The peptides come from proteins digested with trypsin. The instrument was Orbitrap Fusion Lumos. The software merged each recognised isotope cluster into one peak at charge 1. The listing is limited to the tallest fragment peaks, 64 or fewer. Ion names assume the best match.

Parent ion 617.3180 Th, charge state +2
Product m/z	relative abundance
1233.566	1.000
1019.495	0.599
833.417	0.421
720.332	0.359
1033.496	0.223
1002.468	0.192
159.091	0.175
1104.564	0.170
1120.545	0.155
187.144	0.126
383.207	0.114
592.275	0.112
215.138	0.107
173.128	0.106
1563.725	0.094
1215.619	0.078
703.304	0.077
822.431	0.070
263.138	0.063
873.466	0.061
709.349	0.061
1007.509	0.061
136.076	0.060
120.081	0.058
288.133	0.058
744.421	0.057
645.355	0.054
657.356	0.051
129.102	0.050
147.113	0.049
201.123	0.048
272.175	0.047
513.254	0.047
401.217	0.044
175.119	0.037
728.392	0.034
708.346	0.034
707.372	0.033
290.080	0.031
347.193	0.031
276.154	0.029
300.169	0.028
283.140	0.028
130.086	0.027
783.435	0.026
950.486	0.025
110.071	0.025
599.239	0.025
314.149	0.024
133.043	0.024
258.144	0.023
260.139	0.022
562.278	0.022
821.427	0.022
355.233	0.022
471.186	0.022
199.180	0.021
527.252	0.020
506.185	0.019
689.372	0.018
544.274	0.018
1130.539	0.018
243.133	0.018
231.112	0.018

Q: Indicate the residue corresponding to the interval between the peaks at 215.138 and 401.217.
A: The peaks are 186.079 apart, matching tryptophan (W) with residue mass 186.079.

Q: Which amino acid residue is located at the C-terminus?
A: K (lysine).

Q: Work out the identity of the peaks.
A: 147.113 = y1, 276.154 = y2, 347.193 = y3, 592.275 = y5, 720.332 = y6, 833.417 = y7, 1019.495 = y8, 1120.545 = y9, 215.138 = b2, 401.217 = b3, 129.102 = y1-H2O, 130.086 = y1-NH3, 258.144 = y2-H2O, 703.304 = y6-NH3, 1002.468 = y8-NH3, 383.207 = b3-H2O, 187.144 = a2, 260.139 = internal TW-CO, 272.175 = internal WL-CO, 288.133 = internal TW, 300.169 = internal WL, 159.091 = imm. W

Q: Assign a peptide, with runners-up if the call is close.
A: LTWLQNMAEK
Chance of being right: 0.99
Alternatives: n/a